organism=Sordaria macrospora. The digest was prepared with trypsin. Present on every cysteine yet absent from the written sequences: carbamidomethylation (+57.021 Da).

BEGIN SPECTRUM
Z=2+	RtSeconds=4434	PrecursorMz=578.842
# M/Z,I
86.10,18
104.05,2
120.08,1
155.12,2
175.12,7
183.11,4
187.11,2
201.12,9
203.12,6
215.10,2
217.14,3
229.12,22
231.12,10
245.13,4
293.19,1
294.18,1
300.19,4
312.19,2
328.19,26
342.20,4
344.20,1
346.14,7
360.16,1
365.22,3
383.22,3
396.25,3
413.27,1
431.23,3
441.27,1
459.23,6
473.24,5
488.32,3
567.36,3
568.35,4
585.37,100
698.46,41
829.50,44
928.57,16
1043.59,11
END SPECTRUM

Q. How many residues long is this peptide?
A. 10 residues long.

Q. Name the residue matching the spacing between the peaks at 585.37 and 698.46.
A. Observed 113.09, residue mass 113.08, matched to leucine or isoleucine (L/I).

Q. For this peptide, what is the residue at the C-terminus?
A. Arginine (R)

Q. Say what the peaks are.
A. y1 175.12, y4 488.32, y5 585.37, y5^2+ 293.19, y6 698.46, y7 829.50, y8 928.57, y9 1043.59, b2 229.12, b3 328.19, b4 459.23, y5-H2O 567.36, y5-NH3 568.35, a2 201.12, a3 300.19, a4 431.23, internal DV-CO 187.11, internal VM-CO 203.12, internal DV 215.10, internal ML-CO 217.14, internal VM 231.12, internal ML 245.13, internal LPT-H2O 294.18, internal LPT 312.19, internal VML 344.20, internal DVM 346.14, L/I immonium 86.10, M immonium 104.05

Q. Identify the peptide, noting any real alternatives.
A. LDVMLPTLVR [99%]

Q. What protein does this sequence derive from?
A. Rhodanese domain-containing protein (SMACR_00776, A0A8S9A3G7), residues 72 to 81.

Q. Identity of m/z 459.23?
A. It is b4 at m/z 459.23: the first 4 residues (LDVM), charge 1+.